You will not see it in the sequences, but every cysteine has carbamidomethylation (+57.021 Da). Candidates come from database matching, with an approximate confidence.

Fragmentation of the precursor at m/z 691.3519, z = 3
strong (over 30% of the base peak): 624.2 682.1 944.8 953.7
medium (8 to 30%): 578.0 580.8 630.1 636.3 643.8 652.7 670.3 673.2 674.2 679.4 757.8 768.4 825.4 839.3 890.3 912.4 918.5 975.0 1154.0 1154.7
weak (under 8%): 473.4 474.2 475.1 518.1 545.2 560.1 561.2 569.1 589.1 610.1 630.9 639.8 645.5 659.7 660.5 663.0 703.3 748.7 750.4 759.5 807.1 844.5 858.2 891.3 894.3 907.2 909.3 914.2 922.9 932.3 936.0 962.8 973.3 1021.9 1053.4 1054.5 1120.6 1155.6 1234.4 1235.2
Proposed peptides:
1) AVGM(ox)TLVSTVGGASGPLYGTAF (confidence 60%)
2) anything else (confidence 40%)
What each peak is:
b(13) 2+ 580.8
b(14) 2+ 624.2
b(15)-H2O 2+ 643.8
b(15) 2+ 652.7
b(7)-H2O 670.3
y(7)-H2O 750.4
b(17) 2+ 757.8
y(7) 768.4
y(8) 825.4
b(18) 2+ 839.3
y(9) 912.4
b(20) 2+ 918.5
b(21)-H2O 2+ 944.8
b(21) 2+ 953.7

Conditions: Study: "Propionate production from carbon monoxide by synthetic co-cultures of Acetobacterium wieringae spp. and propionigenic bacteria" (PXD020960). The study covers Acetobacterium wieringae and Anaerotignum neopropionicum DSM 3847. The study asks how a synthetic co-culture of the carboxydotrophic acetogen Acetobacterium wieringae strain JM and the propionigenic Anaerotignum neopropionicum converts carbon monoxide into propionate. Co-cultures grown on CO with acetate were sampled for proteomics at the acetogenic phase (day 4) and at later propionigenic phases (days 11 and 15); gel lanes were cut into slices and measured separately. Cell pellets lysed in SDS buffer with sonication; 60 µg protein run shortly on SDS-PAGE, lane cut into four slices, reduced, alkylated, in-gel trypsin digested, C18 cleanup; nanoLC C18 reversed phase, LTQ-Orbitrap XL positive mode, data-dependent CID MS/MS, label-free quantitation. Recorded for this sample: strain: Acetobacterium wieringae strain JM + Anaerotignum neopropionicum DSM 3847; material: cell pellet; treatment: carbon monoxide with 20 mM acetate; medium: basal medium with 1 mM formate, 0.1 g/L yeast extract, 20 mM acetate, CO/N2/CO2 (50:30:20) headspace; time: day 15; extract: SDS lysate, in-gel trypsin digest; fraction: gel slice 3. Proteins were digested with trypsin. The technique used to fragment the peptides was CID. MS2 resolution: low (0.5 m/z tolerance).